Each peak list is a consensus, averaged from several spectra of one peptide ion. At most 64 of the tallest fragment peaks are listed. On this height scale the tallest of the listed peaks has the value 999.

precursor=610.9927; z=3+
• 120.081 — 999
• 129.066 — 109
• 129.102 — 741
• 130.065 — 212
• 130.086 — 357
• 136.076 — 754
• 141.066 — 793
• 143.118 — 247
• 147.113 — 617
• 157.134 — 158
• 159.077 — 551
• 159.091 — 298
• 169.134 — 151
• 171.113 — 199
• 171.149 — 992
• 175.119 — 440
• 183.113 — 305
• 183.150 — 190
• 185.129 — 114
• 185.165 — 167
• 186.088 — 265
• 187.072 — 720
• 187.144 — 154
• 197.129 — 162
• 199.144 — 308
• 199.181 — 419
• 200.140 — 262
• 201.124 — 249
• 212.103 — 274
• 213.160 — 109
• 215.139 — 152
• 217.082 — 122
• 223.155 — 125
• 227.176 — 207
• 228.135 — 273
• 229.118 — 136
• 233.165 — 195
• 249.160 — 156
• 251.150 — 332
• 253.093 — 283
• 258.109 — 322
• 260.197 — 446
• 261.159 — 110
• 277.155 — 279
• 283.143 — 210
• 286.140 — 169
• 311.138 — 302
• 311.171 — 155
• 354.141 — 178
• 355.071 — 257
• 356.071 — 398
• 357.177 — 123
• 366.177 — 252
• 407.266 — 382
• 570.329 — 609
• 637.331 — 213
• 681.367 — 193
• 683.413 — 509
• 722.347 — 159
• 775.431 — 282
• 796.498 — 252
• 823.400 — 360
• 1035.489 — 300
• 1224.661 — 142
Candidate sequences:
- ADAVLHDTPN[+0.9840]ILYFIK (high)
Modifications: deamidation on N10
Elemental formula: C86H131N19O25
Taxon: Escherichia coli
Explained peaks: imm(F) (120.081) | imm(Y) (136.076) | y1-H2O+ (129.102) | b2+ (187.072) | y1+ (147.113) | y4+ (570.329) | a2+ (159.077) | y5+ (683.413) | y2+ (260.197) | IL-CO internal (199.181) | y3+ (407.266) | b8+ (823.400) | y1-NH3+ (130.086) | LH internal (251.150) | b3+ (258.109) | YF internal (311.138) | HD internal (253.093) | y4-NH3++ (277.155) | y6+ (796.498) | LHD internal (366.177) | N[+0.9840]I-CO internal (201.124) | AV-CO internal (143.118) | YF-CO internal (283.143) | IL internal (227.176) | AV internal (171.113) | FI-CO internal (233.165) | HDT internal (354.141) | DAV internal (286.140) | VL-CO internal (185.165) | b7+ (722.347) | y10+ (1224.661) | N[+0.9840]I internal (229.118) | LH-CO internal (223.155) | b4+ (357.177) | DT internal (217.082) | FI internal (261.159) | VL internal (213.160)

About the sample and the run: Organism: Escherichia coli. Fragmented by HCD.